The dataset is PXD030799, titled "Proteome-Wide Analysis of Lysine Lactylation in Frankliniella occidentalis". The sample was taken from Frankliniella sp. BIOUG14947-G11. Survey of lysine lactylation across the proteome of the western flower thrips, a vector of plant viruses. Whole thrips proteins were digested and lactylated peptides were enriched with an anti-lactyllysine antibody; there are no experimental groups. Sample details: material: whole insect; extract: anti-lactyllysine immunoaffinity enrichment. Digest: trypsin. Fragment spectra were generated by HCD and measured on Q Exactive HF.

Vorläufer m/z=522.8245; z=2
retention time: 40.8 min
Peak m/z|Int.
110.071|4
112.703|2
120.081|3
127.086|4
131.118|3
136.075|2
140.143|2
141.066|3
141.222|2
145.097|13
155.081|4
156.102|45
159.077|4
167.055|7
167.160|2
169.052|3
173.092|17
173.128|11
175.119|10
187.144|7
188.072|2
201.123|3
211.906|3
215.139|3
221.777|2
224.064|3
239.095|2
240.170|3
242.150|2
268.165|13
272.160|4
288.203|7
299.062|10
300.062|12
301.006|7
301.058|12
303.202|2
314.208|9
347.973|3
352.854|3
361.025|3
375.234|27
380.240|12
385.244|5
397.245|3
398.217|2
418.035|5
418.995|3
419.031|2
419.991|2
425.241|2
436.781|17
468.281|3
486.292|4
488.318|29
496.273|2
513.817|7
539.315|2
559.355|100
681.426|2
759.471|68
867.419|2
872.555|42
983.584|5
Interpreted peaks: 145.097 -> a2, 155.081 -> b2-H2O, 173.092 -> b2, 173.128 -> int TV-CO, 175.119 -> y1, 187.144 -> int IT-CO, 201.123 -> int TV, 215.139 -> int IT, 268.165 -> b3-H2O, 272.160 -> int AK[Lactyl], 288.203 -> y2, 314.208 -> int K[Lactyl]L, 380.240 -> y6++, 385.244 -> int AK[Lactyl]L, 436.781 -> y7++, 468.281 -> b5-H2O, 486.292 -> b5, 488.318 -> y3, 513.817 -> precursor-H2O++, 539.315 -> b6-H2O, 559.355 -> y4, 759.471 -> y6, 872.555 -> y7
Candidates: {"TAITVAK[Lactyl]LR": "possible, 40%", "TAITAVK[Lactyl]LR": "unlikely, 30%"}
The order of two neighbouring residues is in doubt.
Neutral mass: 1043.634 Da